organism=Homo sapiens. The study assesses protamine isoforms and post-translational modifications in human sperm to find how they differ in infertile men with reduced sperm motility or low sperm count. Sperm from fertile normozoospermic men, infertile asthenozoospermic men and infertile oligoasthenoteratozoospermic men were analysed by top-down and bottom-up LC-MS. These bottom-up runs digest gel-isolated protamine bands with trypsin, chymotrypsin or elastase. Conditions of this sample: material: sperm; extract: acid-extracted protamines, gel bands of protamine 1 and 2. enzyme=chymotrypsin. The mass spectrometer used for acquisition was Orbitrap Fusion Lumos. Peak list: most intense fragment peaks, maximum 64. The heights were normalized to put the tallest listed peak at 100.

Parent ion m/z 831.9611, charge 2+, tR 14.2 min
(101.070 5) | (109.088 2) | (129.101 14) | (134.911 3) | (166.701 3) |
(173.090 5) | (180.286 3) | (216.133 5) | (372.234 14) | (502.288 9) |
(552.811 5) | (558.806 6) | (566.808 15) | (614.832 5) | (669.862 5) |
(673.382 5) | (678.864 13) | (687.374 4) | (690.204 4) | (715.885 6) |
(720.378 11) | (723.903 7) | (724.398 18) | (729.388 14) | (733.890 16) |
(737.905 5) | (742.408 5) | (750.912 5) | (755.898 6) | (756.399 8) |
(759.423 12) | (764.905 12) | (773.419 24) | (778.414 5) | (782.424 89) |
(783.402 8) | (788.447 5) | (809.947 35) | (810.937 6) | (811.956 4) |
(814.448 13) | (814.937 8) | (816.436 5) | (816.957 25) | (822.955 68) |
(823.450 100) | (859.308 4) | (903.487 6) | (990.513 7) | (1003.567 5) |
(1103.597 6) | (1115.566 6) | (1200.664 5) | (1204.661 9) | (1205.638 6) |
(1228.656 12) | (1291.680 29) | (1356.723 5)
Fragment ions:
101.070 imm Q
173.090 TA internal
216.133 b2
372.234 b3
502.288 b9(2+)
566.808 b10(2+)
614.832 b11-17(2+)
678.864 b12-17(2+)
687.374 b12(2+)
715.885 y13-17(2+)
724.398 y13(2+)
729.388 b13-17(2+)
737.905 b13(2+)
742.408 b7-18
764.905 b14-17(2+)
773.419 b14(2+)
788.447 y14(2+)
822.955 precursor-18(2+)
823.450 precursor-17(2+)
903.487 y8
990.513 y9
1003.567 b9
1103.597 y10
1115.566 b10-17
1204.661 y11
1228.656 b11-17
1291.680 y12
1356.723 b12-17
Assignment: SKRSTISSREIQTAV - confident
Mods: none
Chemical formula: C68H123N23O25
Precursor error: +1.0 ppm
Intensity explained: 56%
Bond coverage: 12 of 14
Protein: Histone H2B type 1-A (H2BC1, Q96A08)
Residues: 86-100
Precursor neutral mass: 1661.908 Da
Specificity: one end was not made by the enzyme
Order not shown by the fragments: S8-R9, I11-Q12